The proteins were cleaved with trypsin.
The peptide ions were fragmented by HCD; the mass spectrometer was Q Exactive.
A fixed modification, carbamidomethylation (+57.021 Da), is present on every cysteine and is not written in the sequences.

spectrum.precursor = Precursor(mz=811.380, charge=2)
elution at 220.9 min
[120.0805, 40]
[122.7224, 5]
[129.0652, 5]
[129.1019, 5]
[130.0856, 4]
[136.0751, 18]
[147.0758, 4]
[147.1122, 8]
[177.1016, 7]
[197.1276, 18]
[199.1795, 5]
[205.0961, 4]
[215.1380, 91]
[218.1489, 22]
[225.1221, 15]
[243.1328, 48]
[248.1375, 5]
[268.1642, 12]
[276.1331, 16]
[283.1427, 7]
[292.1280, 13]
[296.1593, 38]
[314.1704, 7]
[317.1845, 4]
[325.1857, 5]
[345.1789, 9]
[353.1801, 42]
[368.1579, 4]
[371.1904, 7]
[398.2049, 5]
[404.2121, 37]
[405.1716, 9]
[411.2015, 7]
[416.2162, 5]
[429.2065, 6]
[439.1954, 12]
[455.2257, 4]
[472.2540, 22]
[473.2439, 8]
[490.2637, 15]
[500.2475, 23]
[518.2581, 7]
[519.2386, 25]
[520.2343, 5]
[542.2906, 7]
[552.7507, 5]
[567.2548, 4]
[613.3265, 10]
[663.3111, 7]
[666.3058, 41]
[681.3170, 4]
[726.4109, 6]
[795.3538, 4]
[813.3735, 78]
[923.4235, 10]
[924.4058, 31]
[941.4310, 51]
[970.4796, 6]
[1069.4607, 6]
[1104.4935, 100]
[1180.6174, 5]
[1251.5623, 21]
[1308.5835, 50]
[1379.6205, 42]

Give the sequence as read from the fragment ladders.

Given a precursor m/z of 811.380 and a charge of 2+, the neutral mass equals 1620.745 Da.

y series, read from the C-terminus, starting from water plus a proton (19.018):
y1 147.1122: +128.0944 = K
y2 218.1489: +71.0367 = A
y ion 404.2121: +186.0632 = a gap that may be W, or A + D, or E + G (this step gives no order)
y ion 519.2386: +115.0265 = D
y ion 666.3058: +147.0672 = F
y ion 813.3735: +147.0677 = F
y ion 941.4310: +128.0575 = Q
y ion 1104.4935: +163.0625 = Y
y ion 1251.5623: +147.0688 = F
y ion 1308.5835: +57.0212 = G
y ion 1379.6205: +71.0370 = A
Last y ion to MH+: 242.13 = a gap that may be E + L/I, or K + N (this step gives no order)

Reading the b ions from the N-terminus, with a proton (1.007) as the start:
b2 243.1328: +242.1255 = a gap that may be E + L/I, or K + N (this step gives no order)
b3 314.1704: +71.0376 = A
b4 371.1904: +57.0200 = G
b5 518.2581: +147.0677 = F
b6 681.3170: +163.0589 = Y

That gives <242.1255>AGFYQFFD<186.0632>AK; these steps do not settle the rest.

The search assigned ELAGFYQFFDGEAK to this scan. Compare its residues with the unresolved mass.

242.1255 = EL (calculated 242.127)
186.0632 = GE (calculated 186.064)
Total: 1620.746 Da calculated, 1620.745 Da from the precursor.

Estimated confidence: secure
Peak labels:
147.11,y1
218.15,y2
404.21,y4
519.24,y5
666.31,y6
813.37,y7
941.43,y8
1104.49,y9
552.75,y9^2
1251.56,y10
1308.58,y11
1379.62,y12
243.13,b2
314.17,b3
371.19,b4
518.26,b5
681.32,b6
129.10,y1-18
130.09,y1-17
923.42,y8-18
924.41,y8-17
225.12,b2-18
296.16,b3-18
353.18,b4-18
500.25,b5-18
663.31,b6-18
215.14,a2
490.26,a5
129.07,internal-AG
177.10,internal-GF-28
205.10,internal-GF
248.14,internal-QF-28
276.13,internal-QF
292.13,internal-YQ
368.16,internal-GFY
439.20,internal-FYQ
120.08,F immonium
136.08,Y immonium